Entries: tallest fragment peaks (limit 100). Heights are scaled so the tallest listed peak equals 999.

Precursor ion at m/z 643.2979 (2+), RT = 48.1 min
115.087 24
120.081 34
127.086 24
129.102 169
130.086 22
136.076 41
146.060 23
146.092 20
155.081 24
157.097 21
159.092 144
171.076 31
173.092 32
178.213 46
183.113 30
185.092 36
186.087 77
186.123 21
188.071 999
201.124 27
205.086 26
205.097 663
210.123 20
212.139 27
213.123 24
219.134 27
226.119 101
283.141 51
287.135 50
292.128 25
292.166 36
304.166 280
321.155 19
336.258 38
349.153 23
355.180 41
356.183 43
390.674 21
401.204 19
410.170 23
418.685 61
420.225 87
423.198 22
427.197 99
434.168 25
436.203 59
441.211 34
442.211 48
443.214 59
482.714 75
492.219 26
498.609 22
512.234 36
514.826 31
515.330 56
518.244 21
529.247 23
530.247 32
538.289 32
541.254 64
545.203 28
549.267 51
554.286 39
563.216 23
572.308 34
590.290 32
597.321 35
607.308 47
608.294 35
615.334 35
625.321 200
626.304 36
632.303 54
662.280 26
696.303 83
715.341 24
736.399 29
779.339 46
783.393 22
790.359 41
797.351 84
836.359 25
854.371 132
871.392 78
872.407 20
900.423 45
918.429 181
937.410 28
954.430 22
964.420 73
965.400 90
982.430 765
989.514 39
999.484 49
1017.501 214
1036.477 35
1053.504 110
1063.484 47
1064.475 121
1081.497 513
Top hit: KYQEM(ox)TGQVW (high, 99%)
Elemental formula: C57H84N14O18S
Theoretical neutral mass: 1284.5809 Da
Precursor error: +0.3 ppm
Explained intensity: 54%
Neutral mass: 1284.581 Da
Assignments: 982.43 is b8 | 205.10 is y1 | 1081.50 is b9 | 304.17 is y2 | 1017.50 is b9-CH4SO | 918.43 is b8-CH4SO | 159.09 is immonium W | 854.37 is b7 | 1064.48 is b9-NH3 | 1053.50 is a9 | 965.40 is b8-NH3 | 420.23 is b3 | 797.35 is b6 | 696.30 is b5 | 186.09 is GQ internal | 482.71 is b8-H2O(2+) | 964.42 is b8-H2O | 541.25 is b9(2+) | 418.69 is b7-H2O(2+) | 632.30 is b5-CH4SO | 549.27 is b4 | 287.14 is TGQ internal | 1063.48 is b9-H2O | 779.34 is b6-H2O | 136.08 is immonium Y | 292.17 is b2 | 590.29 is y5 | 434.17 is M(ox)TGQ internal | 836.36 is b7-H2O | 292.13 is YQ internal | 954.43 is a8

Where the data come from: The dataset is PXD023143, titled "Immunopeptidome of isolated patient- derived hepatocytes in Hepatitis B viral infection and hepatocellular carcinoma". The origin of the sample is Homo sapiens. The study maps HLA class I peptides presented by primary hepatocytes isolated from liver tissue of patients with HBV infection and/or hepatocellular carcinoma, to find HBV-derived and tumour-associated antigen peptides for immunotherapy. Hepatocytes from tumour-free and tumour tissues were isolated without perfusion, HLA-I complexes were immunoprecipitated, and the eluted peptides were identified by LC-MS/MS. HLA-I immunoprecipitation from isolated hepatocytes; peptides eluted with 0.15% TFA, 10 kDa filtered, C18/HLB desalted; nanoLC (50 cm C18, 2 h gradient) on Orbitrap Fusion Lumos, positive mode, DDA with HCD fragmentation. Conditions of this sample: extract: HLA-I bound peptides (immunoprecipitation). There was no protease digestion in this experiment. Peptides were fragmented with HCD and the spectra were recorded on Orbitrap Fusion Lumos.